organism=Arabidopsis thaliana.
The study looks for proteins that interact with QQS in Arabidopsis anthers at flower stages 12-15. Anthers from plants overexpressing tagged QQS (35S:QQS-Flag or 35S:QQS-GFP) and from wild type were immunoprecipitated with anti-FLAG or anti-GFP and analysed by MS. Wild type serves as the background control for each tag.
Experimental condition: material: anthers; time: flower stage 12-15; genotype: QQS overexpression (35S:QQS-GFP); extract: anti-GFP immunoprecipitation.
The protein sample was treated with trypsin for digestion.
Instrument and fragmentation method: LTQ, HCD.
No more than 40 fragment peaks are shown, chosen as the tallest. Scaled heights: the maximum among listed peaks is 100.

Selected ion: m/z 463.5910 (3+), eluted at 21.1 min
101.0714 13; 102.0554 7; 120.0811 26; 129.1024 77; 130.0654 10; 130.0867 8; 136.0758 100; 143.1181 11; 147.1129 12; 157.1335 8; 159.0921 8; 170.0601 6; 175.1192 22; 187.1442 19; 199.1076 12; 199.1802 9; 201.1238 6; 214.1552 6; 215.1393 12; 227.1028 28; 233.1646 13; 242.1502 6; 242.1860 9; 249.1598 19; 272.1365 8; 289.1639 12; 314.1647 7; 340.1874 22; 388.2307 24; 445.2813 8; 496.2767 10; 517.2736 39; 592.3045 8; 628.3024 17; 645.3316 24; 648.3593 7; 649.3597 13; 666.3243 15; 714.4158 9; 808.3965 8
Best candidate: LKPELYQEVNR
Conf.: very high
Mods: none; Precursor mass error: +3.7 ppm; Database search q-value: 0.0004; Neutral mass: 1387.751 Da; Termini: one end was not made by the enzyme; Order taken from the database: L1-K2, P3-L5
Marked peaks:
101.0714: immonium Q
102.0554: immonium E
136.0758: immonium Y
175.1192: y_1
242.1860: b_2
272.1365: y_2-NH3
289.1639: y_2
314.1647: y_5-H2O++
340.1874: internal-PEL
388.2307: y_3
517.2736: y_4
628.3024: y_5-NH3
645.3316: y_5
808.3965: y_6